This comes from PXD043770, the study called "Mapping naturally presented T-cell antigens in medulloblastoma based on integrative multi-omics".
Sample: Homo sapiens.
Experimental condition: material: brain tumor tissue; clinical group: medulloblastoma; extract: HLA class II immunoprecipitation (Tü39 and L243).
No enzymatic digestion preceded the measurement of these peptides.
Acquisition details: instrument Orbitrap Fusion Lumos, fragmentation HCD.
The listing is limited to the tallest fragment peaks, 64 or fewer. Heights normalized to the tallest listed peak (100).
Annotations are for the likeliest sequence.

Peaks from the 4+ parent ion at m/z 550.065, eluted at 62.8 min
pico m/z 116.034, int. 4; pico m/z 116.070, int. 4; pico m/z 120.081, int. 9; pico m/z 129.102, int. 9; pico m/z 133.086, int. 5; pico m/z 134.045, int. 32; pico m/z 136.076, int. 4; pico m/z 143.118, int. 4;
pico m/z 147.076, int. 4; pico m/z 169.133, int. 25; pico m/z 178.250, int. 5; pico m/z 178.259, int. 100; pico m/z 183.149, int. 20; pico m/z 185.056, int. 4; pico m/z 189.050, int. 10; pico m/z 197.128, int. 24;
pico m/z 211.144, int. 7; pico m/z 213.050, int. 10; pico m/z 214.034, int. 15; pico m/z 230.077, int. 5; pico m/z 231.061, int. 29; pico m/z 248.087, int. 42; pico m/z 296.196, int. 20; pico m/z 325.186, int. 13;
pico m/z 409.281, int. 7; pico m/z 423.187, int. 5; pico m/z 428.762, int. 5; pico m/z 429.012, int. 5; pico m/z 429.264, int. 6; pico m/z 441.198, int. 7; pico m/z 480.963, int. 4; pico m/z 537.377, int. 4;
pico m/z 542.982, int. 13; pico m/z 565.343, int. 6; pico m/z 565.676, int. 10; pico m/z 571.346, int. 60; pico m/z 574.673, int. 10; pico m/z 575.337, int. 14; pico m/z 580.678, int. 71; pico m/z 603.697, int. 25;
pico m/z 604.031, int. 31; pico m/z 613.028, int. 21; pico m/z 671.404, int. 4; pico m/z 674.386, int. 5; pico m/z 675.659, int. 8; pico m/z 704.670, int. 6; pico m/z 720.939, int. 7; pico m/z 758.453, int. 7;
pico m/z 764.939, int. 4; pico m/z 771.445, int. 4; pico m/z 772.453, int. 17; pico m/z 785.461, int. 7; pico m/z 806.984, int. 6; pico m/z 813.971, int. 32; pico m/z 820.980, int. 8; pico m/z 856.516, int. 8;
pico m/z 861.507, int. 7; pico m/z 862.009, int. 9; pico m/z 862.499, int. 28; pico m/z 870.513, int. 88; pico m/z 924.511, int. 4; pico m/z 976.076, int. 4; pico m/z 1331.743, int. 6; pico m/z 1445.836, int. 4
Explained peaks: 134.045 -> y1; 248.087 -> y2; 197.128 -> b2; 296.196 -> b3; 409.281 -> b4; 537.377 -> b5; 671.404 -> b11(2+); 720.939 -> b12(2+); 480.963 -> b12(3+); 785.461 -> b13(2+); 813.971 -> b14(2+); 542.982 -> b14(3+); 870.513 -> b15(2+); 580.678 -> b15(3+); 613.028 -> b16(3+); 116.034 -> y1-H2O; 230.077 -> y2-H2O; 231.061 -> y2-NH3; 441.198 -> y4-NH3; 861.507 -> b15-H2O(2+); 169.133 -> a2; 183.149 -> int. LP-CO; 211.144 -> int. LP; 325.186 -> int. PIN; 120.081 -> Imm-F; 862.009 -> b15-H2O(2+) 13C
Call: PVVIKNKTWKFVEGLPIND
Certainty: 0.99
Modified residues: none
Formula: C104H165N25O27
Matched intensity: 52%
Bond coverage: 12 of 18
Source protein: Malate dehydrogenase, cytoplasmic (MDH1, P40925)
Taxon: Homo sapiens
Measured neutral mass: 2196.231 Da
Order not shown by the fragments: P1-V2, N6-F11